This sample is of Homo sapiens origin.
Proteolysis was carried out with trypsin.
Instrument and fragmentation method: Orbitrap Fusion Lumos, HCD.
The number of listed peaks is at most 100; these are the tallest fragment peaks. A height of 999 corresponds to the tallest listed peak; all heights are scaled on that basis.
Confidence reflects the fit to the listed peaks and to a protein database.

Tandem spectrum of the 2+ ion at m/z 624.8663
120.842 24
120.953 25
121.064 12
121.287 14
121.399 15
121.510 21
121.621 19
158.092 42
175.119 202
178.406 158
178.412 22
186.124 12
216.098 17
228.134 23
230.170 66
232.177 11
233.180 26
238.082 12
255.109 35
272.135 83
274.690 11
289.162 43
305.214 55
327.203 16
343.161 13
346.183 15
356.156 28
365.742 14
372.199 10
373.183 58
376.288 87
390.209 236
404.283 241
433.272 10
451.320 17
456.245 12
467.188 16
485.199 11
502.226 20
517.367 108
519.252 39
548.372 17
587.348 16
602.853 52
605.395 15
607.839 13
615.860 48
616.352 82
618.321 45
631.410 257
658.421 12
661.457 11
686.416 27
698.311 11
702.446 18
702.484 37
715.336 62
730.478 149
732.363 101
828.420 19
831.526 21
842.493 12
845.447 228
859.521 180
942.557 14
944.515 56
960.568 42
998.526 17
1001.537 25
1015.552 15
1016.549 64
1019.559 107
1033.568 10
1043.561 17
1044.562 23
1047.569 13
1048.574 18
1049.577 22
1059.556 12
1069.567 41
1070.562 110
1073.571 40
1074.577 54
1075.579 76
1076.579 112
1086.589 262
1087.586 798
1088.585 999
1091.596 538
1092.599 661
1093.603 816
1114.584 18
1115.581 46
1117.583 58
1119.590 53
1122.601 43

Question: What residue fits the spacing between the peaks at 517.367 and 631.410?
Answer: It works out to 114.043, which fits asparagine (N) (residue mass 114.043).

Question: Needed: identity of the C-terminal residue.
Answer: The residue is arginine (R).

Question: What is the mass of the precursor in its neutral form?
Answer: 1247.718 Da = 2 × (m/z − 1.00728).

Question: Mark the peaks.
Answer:
mz,ion
175.119,y1+
289.162,y2+
390.209,y3+
519.252,y4+
618.321,y5+
732.363,y6+
845.447,y7+
404.283,b1+
517.367,b2+
631.410,b3+
730.478,b4+
859.521,b5+
960.568,b6+
158.092,y1-NH3+
272.135,y2-NH3+
372.199,y3-H2O+
373.183,y3-NH3+
502.226,y4-NH3+
715.336,y6-NH3+
828.420,y7-NH3+
842.493,b5-NH3+
942.557,b6-H2O+
376.288,a1+
702.484,a4+
831.526,a5+
615.860,precursor-H2O++
616.352,precursor-NH3++
327.203,internal INV
343.161,internal NVE
456.245,internal INVE
305.214,whole tag

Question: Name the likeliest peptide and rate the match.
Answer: [+304.2071]-VINVETNR (99%)

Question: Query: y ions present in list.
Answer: y1, y2, y3, y4, y5, y6 and y7.